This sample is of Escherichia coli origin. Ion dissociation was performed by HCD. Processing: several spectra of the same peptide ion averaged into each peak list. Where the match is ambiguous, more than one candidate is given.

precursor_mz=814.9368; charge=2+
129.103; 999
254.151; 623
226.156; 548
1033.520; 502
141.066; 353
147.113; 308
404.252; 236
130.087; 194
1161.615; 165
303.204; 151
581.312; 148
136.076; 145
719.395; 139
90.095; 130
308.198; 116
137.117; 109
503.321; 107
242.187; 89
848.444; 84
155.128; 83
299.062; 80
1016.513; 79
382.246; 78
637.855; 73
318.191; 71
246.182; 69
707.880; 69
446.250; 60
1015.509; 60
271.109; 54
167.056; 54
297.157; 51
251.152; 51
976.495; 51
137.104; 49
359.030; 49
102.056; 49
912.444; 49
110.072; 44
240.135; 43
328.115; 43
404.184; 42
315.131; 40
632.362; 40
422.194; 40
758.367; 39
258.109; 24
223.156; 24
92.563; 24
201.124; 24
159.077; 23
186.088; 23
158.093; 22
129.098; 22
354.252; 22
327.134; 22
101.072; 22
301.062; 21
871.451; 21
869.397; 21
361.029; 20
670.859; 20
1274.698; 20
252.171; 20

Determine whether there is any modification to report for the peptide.
Yes. Reportable: a heavy SILAC label on R1.

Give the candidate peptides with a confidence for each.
{"R(+10.01)GMLKGQESEVTGVK": "99%"}

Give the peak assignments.
y1-H2O 129.103, y10 1033.520, y1 147.113, y4 404.252, y1-NH3 130.087, y11 1161.615, y3 303.204, y11++ 581.312, y7 719.395, y5 503.321, y8 848.444, y12++ 637.855, y2 246.182, y10-H2O 1015.509, y9 976.495, Imm-E 102.056, internal GQE 315.131, y6 632.362, Imm-Q 101.072, y12 1274.698

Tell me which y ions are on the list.
y1, y2, y3, y4, y5, y6, y7, y8, y9, y10, y11 and y12.